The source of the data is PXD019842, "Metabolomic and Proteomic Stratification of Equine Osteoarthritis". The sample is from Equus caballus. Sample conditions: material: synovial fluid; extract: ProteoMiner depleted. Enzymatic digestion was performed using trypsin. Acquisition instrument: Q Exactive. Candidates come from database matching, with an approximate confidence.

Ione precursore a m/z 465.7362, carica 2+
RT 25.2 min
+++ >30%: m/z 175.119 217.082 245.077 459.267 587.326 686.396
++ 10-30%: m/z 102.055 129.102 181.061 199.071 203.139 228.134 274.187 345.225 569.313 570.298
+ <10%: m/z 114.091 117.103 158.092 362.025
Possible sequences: {"DEVQNAVR": "99%"}
Modified residues: none
Elemental formula: C37H63N13O15
Mass error: +1.3 ppm
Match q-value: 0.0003
From protein: Collagen alpha-3(VI) chain (COL6A3, A0A5F5PTP6)
Neutral mass: 929.458 Da
Residues whose order the peaks leave open: D1-E2
Peak annotations: 102.06 (Imm-E), 158.09 (y1-NH3), 175.12 (y1), 217.08 (a2), 228.13 (VQ internal), 245.08 (b2), 274.19 (y2), 345.23 (y3), 459.27 (y4), 570.30 (y5-NH3), 587.33 (y5), 686.40 (y6)